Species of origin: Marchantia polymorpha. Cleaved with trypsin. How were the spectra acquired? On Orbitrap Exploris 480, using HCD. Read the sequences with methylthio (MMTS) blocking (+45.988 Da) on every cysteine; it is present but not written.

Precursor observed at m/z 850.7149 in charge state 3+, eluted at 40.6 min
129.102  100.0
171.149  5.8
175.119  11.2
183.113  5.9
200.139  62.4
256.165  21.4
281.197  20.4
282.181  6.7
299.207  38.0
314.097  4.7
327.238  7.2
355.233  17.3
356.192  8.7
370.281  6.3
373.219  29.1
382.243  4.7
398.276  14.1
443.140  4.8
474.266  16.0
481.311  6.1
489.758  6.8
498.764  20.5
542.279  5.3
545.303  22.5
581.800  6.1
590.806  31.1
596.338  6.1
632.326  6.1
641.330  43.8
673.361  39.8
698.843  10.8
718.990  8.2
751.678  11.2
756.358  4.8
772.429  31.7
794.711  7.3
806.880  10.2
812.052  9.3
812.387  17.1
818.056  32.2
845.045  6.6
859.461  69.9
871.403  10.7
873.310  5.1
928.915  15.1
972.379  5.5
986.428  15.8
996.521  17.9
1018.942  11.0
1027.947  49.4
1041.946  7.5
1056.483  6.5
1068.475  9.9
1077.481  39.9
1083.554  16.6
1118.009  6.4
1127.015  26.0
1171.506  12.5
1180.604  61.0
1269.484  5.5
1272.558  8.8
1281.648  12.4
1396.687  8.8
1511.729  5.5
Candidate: AKVVT[Phospho]DDETDDTPSHSVQATPTR
Confidence: 0.98
PTMs: phosphorylation on T5
Molecular formula: C101H165N30O45P
Mass error: -2.1 ppm
Bonds covered: 20 of 22
Protein: Uncharacterized protein (AXG93_1823s1020, A0A176VWK6)
Residues: 1728-1750
Species: Marchantia polymorpha
Neutral mass: 2549.123 Da
Order not shown by the fragments: A1-K2, P21-T22
Labelled peaks: {"175.12": "y1", "183.11": "b2-NH3", "200.14": "b2", "281.20": "b3-H2O", "282.18": "b3-NH3", "299.21": "b3", "327.24": "int KVV", "356.19": "y3-NH3", "370.28": "a4", "373.22": "y3", "398.28": "b4", "474.27": "y4", "481.31": "b5-H3PO4", "489.76": "y9-H2O^2", "498.76": "y9^2", "542.28": "y10^2", "545.30": "y5", "581.80": "y11-H2O^2", "590.81": "y11^2", "596.34": "b6-H3PO4", "632.33": "y12-H2O^2", "641.33": "y12^2", "673.36": "y6", "698.84": "y13^2", "756.36": "y14^2", "772.43": "y7", "806.88": "y15^2", "818.06": "precursor-H3PO4^3", "845.05": "precursor-NH3^3", "859.46": "y8", "871.40": "y16^2", "928.92": "y17^2", "986.43": "y18^2", "996.52": "y9", "1027.95": "y19-H3PO4^2", "1056.48": "b10-H3PO4", "1077.48": "y20-H3PO4^2", "1083.55": "y10", "1127.02": "y21-H3PO4^2", "1171.51": "b11-H3PO4", "1180.60": "y11", "1269.48": "b11", "1272.56": "b12-H3PO4", "1281.65": "y12", "1396.69": "y13"}